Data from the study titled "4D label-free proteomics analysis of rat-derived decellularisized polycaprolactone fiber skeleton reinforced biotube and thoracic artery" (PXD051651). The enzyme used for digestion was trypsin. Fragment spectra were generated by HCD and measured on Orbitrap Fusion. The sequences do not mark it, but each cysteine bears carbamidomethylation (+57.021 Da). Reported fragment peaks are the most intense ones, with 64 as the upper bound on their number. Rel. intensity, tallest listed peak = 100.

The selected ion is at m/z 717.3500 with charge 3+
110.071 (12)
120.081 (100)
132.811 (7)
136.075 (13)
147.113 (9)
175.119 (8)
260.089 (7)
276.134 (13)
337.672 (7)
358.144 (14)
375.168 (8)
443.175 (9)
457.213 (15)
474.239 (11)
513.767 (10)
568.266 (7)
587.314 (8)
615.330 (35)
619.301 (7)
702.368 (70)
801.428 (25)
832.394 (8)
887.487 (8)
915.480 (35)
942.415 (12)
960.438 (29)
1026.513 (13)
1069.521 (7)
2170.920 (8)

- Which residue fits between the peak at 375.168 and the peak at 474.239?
  Difference 99.071, in line with valine (V) (residue mass 99.068).

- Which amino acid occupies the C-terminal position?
  Lysine, K.

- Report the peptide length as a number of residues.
  Length: 18 residues.

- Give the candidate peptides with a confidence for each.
  QM(ox)VVLEDEFQNVSPEELK (99%)

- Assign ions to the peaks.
  m/z 120.081: imm(F)
m/z 147.113: y1
m/z 276.134: int(FQ)
m/z 358.144: b3-NH3
m/z 375.168: b3
m/z 443.175: int(SPEE)
m/z 457.213: b4-NH3
m/z 474.239: b4
m/z 513.767: y9-NH3 2+
m/z 587.314: b5
m/z 615.330: y5
m/z 702.368: y6
m/z 801.428: y7
m/z 915.480: y8
m/z 942.415: b8-H2O
m/z 960.438: b8
m/z 1026.513: y9-NH3

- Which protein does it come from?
  Glia maturation factor gamma (Gmfg, Q80T18), residues 41 to 58.